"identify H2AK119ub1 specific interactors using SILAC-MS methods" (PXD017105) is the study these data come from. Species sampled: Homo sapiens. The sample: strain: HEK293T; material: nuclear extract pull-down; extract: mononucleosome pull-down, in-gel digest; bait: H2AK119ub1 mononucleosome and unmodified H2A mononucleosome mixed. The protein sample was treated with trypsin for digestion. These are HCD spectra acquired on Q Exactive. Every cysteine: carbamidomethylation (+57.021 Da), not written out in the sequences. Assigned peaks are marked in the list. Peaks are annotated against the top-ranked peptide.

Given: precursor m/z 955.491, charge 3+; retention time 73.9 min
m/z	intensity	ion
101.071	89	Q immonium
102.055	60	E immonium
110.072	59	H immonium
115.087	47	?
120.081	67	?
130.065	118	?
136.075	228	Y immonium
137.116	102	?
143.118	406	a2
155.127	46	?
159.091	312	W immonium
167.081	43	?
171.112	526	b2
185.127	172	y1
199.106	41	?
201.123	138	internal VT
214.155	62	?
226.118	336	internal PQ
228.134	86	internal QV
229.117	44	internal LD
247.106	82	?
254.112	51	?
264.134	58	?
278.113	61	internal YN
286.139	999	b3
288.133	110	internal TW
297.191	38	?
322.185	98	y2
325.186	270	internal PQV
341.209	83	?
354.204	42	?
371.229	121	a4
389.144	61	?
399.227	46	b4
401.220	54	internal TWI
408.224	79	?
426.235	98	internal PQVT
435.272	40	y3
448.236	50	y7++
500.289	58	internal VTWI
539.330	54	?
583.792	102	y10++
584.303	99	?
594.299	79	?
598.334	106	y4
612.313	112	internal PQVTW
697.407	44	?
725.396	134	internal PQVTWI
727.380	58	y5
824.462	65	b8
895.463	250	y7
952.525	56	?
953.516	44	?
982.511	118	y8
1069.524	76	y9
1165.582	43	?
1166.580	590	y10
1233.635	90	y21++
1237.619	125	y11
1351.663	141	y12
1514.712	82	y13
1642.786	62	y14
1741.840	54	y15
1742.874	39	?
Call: GLDLPQVTWIVQYNAPSSPAEYIHR[Label:13C(6)15N(4)] - high
PTMs: a heavy SILAC label on R25; Chemical formula: C125[13C]6H196N30[15N]4O38; Calculated mass: 2863.4532 Da; Intensity explained: 82%; Cleavages seen: 18 of 24; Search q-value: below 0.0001; From protein: ATP-dependent DNA helicase DDX31 (DDX31, Q9H8H2); Location: 591-615; Organism: Homo sapiens; Observed mass: 2863.451 Da; Order taken from the database: G1-L2, P5-T8, W9-I10, P19-A20